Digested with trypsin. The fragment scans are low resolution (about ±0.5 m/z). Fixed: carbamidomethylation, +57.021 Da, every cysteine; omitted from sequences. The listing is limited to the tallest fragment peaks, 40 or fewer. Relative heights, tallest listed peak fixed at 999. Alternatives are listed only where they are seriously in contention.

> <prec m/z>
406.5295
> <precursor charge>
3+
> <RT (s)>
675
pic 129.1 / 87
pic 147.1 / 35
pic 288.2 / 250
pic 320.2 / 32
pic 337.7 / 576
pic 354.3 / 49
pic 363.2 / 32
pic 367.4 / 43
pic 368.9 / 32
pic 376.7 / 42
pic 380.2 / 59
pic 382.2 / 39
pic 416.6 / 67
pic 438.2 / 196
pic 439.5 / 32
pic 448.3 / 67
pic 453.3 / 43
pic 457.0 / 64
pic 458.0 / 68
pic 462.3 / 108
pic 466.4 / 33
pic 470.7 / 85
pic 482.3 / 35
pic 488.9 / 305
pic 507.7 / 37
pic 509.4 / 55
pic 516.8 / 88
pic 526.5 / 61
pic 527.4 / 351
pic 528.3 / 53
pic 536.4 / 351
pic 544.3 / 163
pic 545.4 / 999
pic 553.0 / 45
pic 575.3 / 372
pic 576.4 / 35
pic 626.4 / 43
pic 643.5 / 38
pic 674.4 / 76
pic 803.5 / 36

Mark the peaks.
* 147.1 = y_1+
* 438.2 = y_3+
* 575.3 = y_4+
* 288.2 = y_4++
* 674.4 = y_5+
* 337.7 = y_5++
* 803.5 = y_6+
* 466.4 = y_7++
* 516.8 = y_8++
* 545.4 = y_9++
* 544.3 = b_5+
* 643.5 = b_6+
* 470.7 = b_8++
* 536.4 = b_9++
* 129.1 = y_1-H2O+
* 527.4 = b_9-H2O++
* 576.4 = y_4+ isotope

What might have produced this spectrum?
KGTQEVHCMK
Confidence: very high